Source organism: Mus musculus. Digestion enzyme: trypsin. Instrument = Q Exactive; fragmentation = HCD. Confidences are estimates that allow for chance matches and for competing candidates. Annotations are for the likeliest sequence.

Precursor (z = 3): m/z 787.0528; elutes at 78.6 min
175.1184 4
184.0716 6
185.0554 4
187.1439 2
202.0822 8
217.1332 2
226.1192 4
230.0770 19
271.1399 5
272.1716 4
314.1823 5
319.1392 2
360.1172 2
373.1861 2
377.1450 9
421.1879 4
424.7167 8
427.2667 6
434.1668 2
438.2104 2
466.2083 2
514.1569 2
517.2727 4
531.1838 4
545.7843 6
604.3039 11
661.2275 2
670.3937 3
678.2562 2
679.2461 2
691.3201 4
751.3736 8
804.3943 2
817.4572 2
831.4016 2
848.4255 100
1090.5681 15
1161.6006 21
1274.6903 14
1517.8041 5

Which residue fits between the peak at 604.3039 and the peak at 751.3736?
gap=147.0697; residue=phenylalanine (F); residue mass=147.0684

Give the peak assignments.
y1 +R = 175.1184, y2 +P = 272.1716, y5 +SGT = 517.2727, y6 +S = 604.3039, y7 +F = 751.3736, y8 +P = 848.4255, y8^2 = 424.7167, y9 +K(gg) = 1090.5681, y9^2 = 545.7843, y10 +A = 1161.6006, y11 +I = 1274.6903, y14 +GSV = 1517.8041, b2 +ND = 230.0770, b3 +F = 377.1450, b4 +G = 434.1668, y8-NH3 = 831.4016, b3-NH3 = 360.1172, b5-NH3 = 531.1838, b6-NH3 = 678.2562, a2 = 202.0822, int(AK(gg)) = 314.1823, int(FGN) = 319.1392, int(IAK(gg)) = 427.2667, int(FGNF) = 466.2083

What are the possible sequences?
NDFGNFFGSVIAK(gg)PFSSGTPR (confidence 0.99)

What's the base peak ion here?
What appears at m/z 848.4255 is y8, namely the last 8 residues (PFSSGTPR), charge 1+.

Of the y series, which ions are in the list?
y1, y2, y5, y6, y7, y8, y9, y10, y11 and y14.

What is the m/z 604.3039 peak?
m/z: 604.3039 | Ion: y6 | Description: the last 6 residues (SSGTPR), charge 1+

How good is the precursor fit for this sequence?
From the calculated m/z, 787.0537, an error of -1.2 ppm follows.